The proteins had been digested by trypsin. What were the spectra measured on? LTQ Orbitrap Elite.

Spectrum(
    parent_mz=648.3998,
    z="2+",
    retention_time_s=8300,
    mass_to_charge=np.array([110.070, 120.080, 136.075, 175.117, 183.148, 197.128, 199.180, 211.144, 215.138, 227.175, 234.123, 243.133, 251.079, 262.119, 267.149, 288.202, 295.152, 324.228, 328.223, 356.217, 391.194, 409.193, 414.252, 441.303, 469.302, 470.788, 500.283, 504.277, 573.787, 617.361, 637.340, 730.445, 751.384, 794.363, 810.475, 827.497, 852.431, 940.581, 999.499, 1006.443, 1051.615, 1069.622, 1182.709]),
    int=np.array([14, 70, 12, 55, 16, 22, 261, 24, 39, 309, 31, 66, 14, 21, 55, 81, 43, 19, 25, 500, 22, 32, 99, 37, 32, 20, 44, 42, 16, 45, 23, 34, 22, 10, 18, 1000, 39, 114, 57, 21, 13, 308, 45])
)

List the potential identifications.
1) ILEIPLILTDR	0.99

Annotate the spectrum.
175.117 [y1] | 183.148 [internal IP-CO] | 197.128 [internal LT-H2O] | 199.180 [a2] | 211.144 [internal IP] | 215.138 [internal LT] | 227.175 [b2] | 243.133 [internal LE] | 324.228 [internal IPL] | 328.223 [a3] | 356.217 [b3] | 391.194 [y3] | 414.252 [y7 2+] | 441.303 [a4] | 469.302 [b4] | 504.277 [y4] | 617.361 [y5] | 730.445 [y6] | 810.475 [y7-NH3] | 827.497 [y7] | 940.581 [y8] | 1051.615 [y9-H2O] | 1069.622 [y9] | 1182.709 [y10]

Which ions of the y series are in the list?
y1, y3, y4, y5, y6, y7, y8, y9 and y10.

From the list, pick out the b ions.
b2, b3 and b4.